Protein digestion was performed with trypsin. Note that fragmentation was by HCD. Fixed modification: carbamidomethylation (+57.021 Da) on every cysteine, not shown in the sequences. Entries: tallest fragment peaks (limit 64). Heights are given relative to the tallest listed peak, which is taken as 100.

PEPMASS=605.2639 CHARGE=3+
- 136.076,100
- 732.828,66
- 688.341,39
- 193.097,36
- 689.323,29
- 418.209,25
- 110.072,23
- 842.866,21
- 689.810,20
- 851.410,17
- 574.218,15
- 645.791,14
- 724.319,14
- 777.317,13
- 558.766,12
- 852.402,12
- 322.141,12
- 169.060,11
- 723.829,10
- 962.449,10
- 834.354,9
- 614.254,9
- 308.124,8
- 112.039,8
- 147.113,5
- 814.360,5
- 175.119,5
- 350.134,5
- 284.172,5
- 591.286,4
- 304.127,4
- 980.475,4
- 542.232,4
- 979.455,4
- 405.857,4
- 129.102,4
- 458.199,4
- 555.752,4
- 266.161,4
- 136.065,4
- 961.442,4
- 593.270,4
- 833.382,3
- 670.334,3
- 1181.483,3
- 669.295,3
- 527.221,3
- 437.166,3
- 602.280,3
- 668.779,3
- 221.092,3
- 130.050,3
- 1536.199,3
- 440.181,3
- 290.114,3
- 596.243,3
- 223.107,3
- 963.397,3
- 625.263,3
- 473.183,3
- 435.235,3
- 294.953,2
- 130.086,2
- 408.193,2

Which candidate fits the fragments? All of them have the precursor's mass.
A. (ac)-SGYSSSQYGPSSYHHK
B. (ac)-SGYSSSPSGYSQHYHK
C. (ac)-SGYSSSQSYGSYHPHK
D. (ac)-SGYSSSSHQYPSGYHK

Chosen: D ((ac)-SGYSSSSHQYPSGYHK). b and y ions matched to peaks: 12 for A, 13 for B, 12 for C and 16 for D.

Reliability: firm
Peak labels:
mz,ion
110.07,immonium H
129.10,y1-H2O
130.05,b1
130.09,y1-NH3
136.08,immonium Y
147.11,y1
169.06,b2-H2O
193.10,internal GY-CO
221.09,internal GY
266.16,y2-H2O
284.17,y2
290.11,internal GYS-H2O
308.12,internal GYS
322.14,a3
350.13,b3
437.17,b4
473.18,b9-H2O++
542.23,internal PSGYH
558.77,y9++
591.29,y5
593.27,y10-H2O++
602.28,y10++
645.79,y11++
670.33,y6-H2O
688.34,y6
689.32,y12++
723.83,y13-H2O++
724.32,y13-NH3++
732.83,y13++
814.36,y14++
833.38,y7-H2O
842.87,y15++
851.41,y7
961.44,y8-H2O
962.45,y8-NH3
979.46,y8